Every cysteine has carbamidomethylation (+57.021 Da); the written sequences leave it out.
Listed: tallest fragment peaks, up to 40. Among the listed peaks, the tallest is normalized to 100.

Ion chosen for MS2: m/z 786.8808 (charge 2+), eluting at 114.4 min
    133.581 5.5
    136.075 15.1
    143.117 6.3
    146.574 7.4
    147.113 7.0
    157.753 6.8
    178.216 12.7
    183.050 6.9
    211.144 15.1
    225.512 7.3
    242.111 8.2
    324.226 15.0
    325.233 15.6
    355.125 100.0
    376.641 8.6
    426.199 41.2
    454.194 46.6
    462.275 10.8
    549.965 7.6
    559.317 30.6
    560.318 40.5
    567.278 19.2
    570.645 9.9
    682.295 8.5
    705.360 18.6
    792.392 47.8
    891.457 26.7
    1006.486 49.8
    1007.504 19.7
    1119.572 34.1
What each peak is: 147.113 y1 | 355.125 b3 | 426.199 a4 | 454.194 b4 | 462.275 y4 | 567.278 b5 | 705.360 y7 | 792.392 y8 | 891.457 y9 | 1006.486 y10 | 1119.572 y11
Candidate: [Gln->pyro-Glu]-QDQVLDVSGADMLAK (confidence 99%)
Mods: cyclisation to pyroglutamate on the N-terminus; Chemical formula: C66H109N17O25S; Monoisotopic mass: 1571.7501 Da; Error: -2.0 ppm; Share of listed intensity explained: 62%; Backbone bonds with an ion: 8 of 14; Protein: Monoacylglycerol lipase ABHD6 (ABHD6, Q9BV23); Taxon: Homo sapiens; Measured neutral mass: 1571.747 Da; Order not fixed by the main ion series: Q1-Q3, G9-D11, M12-A14

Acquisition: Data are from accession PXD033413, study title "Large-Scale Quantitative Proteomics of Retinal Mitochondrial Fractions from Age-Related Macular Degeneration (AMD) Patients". The biological source of the sample is Homo sapiens. Sample conditions: material: retinal pigment epithelium, organelle-enriched fraction; clinical group: early AMD (Minnesota Grading System stage 2). Protease: trypsin. Mass spectrometer used: Orbitrap Fusion Lumos.